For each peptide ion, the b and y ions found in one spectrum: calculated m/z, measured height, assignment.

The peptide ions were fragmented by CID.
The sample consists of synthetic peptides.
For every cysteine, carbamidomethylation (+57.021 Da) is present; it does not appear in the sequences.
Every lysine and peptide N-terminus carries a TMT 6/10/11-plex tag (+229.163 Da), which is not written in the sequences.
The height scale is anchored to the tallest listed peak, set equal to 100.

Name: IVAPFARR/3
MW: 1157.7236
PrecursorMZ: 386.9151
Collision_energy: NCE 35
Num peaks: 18
175.119 45 y(1)
201.632 3 y(3) 2+
275.166 2 y(4) 2+
323.693 44 y(5) 2+
331.220 5 y(2)
343.254 23 b(1)
359.211 20 y(6) 2+
402.257 16 y(3)
408.746 13 y(7) 2+
442.323 46 b(2)
492.813 72 b(7) 2+
513.360 100 b(3)
549.326 14 y(4)
646.378 8 y(5)
717.415 2 y(6)
757.481 4 b(5)
816.484 1 y(7)
828.518 5 b(6)

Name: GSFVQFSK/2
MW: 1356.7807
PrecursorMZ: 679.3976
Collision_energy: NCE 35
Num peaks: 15
287.192 14 b(1)
374.224 28 b(2)
376.276 37 y(1)
463.308 72 y(2)
492.789 34 y(6) 2+
521.292 82 b(3)
610.376 96 y(3)
620.361 94 b(4)
738.435 100 y(4)
748.419 87 b(5)
837.503 60 y(5)
895.488 48 b(6)
982.520 29 b(7)
984.572 33 y(6)
1071.604 21 y(7)

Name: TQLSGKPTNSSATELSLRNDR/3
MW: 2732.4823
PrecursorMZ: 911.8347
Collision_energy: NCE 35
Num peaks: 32
331.218 2 b(1)
459.276 3 b(2)
501.770 2 y(8) 2+
537.340 4 b(6) 2+
572.361 2 b(3)
631.328 3 y(11) 2+
636.390 1 b(8) 2+
659.393 3 b(4)
674.844 1 y(12) 2+
716.414 1 b(5)
736.927 2 b(10) 2+
760.406 1 y(6)
780.443 2 b(11) 2+
815.962 4 b(12) 2+
830.916 6 y(15) 2+
866.486 2 b(13) 2+
873.490 3 y(7)
931.007 3 b(14) 2+
987.549 3 b(15) 2+
1038.056 1 y(17) 2+
1073.672 6 b(6)
1081.572 4 y(18) 2+
1087.607 1 b(17) 2+
1138.114 2 y(19) 2+
1165.658 7 b(18) 2+
1174.617 1 y(10)
1202.143 6 y(20) 2+
1222.679 2 b(19) 2+
1261.650 1 y(11)
1271.772 13 b(8)
1280.193 100 b(20) 2+
1861.007 1 b(14)

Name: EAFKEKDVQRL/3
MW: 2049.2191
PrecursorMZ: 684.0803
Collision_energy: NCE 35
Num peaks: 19
359.213 4 b(1)
416.262 1 y(3)
430.250 2 b(2)
467.792 2 b(4) 2+
494.311 5 y(6) 2+
515.330 39 y(4)
532.313 5 b(5) 2+
577.318 1 b(3)
630.357 2 y(5)
710.942 3 b(6) 2+
737.461 2 y(8) 2+
768.455 100 b(7) 2+
810.995 3 y(9) 2+
817.990 3 b(8) 2+
846.514 10 y(10) 2+
882.019 7 b(9) 2+
934.576 1 b(4)
987.615 2 y(6)
1063.619 3 b(5)

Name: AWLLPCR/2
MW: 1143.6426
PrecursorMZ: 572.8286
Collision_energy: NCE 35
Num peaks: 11
175.119 3 y(1)
273.147 3 y(4) 2+
301.207 8 b(1)
432.202 8 y(3)
487.287 9 b(2)
545.286 100 y(4)
600.371 18 b(3)
658.370 9 y(5)
713.455 32 b(4)
844.450 14 y(6)
970.538 4 b(6)

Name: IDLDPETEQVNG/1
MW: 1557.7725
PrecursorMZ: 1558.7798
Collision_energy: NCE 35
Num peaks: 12
458.281 7 b(2)
571.365 6 b(3)
686.392 100 b(4)
873.395 13 y(8)
912.488 13 b(6)
988.422 1 y(9)
1013.535 5 b(7)
1101.506 2 y(10)
1142.578 19 b(8)
1270.636 32 b(9)
1369.705 41 b(10)
1483.748 23 b(11)

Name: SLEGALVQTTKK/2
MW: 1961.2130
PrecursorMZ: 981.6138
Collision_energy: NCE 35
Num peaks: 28
317.202 13 b(1)
376.276 45 y(1)
430.286 12 b(2)
559.329 32 b(3)
581.882 12 y(6) 2+
616.350 23 b(4)
638.424 7 y(7) 2+
687.387 53 b(5)
702.453 43 y(9) 2+
733.534 27 y(2)
766.974 8 y(10) 2+
793.980 33 b(11) 2+
800.472 100 b(6)
823.516 7 y(11) 2+
834.581 38 y(3)
899.540 90 b(7)
935.629 77 y(4)
1027.599 18 b(8)
1063.688 62 y(5)
1128.646 15 b(9)
1162.756 78 y(6)
1229.694 7 b(10)
1275.840 37 y(7)
1346.877 8 y(8)
1403.899 57 y(9)
1532.941 25 y(10)
1586.952 35 b(11)
1646.025 12 y(11)

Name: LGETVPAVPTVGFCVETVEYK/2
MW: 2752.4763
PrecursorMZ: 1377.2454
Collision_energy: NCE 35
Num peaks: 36
400.276 2 b(2)
529.318 17 b(3)
539.339 6 y(2)
630.366 31 b(4)
668.382 8 y(3)
729.434 63 b(5)
730.868 16 y(10) 2+
767.450 3 y(4)
826.487 5 b(6)
868.498 9 y(5)
879.453 4 y(13) 2+
897.524 32 b(7)
928.987 1 y(14) 2+
996.593 65 b(8)
997.540 26 y(6)
1013.032 3 y(16) 2+
1062.566 3 y(17) 2+
1096.609 4 y(7)
1113.090 2 y(18) 2+
1177.611 2 y(19) 2+
1194.693 3 b(10)
1206.122 1 y(20) 2+
1256.639 8 y(8)
1293.762 6 b(11)
1350.783 3 b(12)
1403.708 3 y(9)
1460.729 22 y(10)
1497.851 3 b(13)
1559.798 4 y(11)
1657.882 1 b(14)
1660.845 3 y(12)
1756.951 4 b(15)
1757.898 100 y(13)
1856.967 7 y(14)
1885.993 2 b(16)
1928.004 2 y(15)

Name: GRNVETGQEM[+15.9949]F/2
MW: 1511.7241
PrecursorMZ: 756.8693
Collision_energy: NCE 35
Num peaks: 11
443.293 5 b(2)
536.291 21 b(8) 2+
600.812 100 b(9) 2+
656.404 11 b(4)
674.330 47 b(10) 2+
728.292 11 y(6)
785.447 26 b(5)
886.494 5 b(6)
943.516 5 b(7)
1071.574 16 b(8)
1200.617 16 b(9)